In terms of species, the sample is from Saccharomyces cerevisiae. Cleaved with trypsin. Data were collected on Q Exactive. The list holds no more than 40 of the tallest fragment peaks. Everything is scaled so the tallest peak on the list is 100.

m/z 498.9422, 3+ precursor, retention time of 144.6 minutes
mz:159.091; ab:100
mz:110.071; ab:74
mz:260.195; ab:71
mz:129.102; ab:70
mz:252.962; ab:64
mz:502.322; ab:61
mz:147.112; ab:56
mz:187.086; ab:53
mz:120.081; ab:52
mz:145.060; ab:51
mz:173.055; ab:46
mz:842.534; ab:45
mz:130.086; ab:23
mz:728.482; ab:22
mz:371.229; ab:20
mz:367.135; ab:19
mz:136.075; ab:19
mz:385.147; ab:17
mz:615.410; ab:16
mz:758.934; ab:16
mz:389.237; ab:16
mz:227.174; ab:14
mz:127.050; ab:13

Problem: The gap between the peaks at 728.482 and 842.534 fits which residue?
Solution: Observed difference: 114.052. Matching residue: asparagine (N). Residue mass: 114.043.

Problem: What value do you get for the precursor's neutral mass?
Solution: 1493.805 Da [(m/z − 1.00728) × 3].

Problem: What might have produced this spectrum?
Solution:
1) DGETLHNLLLELK [almost certain]

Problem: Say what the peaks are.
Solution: 110.071 is Imm-H, 129.102 is y1-H2O, 130.086 is y1-NH3, 145.060 is a2, 147.112 is y1, 173.055 is b2, 227.174 is int LL, 260.195 is y2, 371.229 is y3-H2O, 389.237 is y3, 502.322 is y4, 615.410 is y5, 728.482 is y6, 842.534 is y7

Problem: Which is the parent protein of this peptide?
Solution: Ornithine decarboxylase (SPE1, P08432), residues 34 to 46.

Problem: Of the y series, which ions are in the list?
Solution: y1, y2, y3, y4, y5, y6 and y7.

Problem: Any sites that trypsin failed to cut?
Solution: No, none.

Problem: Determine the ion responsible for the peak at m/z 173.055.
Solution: m/z: 173.055 | Ion: b2 | Description: the first 2 residues (DG), charge 1+